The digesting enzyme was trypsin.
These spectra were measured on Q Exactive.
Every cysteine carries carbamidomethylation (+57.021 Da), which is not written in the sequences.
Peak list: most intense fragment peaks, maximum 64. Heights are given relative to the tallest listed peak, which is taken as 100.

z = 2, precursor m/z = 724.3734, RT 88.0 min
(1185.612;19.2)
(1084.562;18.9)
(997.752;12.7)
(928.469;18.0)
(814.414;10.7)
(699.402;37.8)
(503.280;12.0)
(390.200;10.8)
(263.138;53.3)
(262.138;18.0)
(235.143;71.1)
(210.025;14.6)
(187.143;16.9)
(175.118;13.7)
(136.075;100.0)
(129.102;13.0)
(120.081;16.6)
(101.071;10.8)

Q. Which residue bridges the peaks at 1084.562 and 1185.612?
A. Spacing 101.050 -> threonine (T), residue mass 101.048.

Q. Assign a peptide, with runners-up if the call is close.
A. {"VYTGVNDPVLQDK": "99%"}

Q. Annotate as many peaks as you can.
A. 136.075 is Y immonium; 235.143 is a(2); 263.138 is b(2); 699.402 is y(6); 1185.612 is y(11); 1084.562 is y(10); 262.138 is y(2); 928.469 is y(8); 129.102 is y(1)-H2O; 503.280 is y(4); 101.071 is Q immonium; 390.200 is y(3)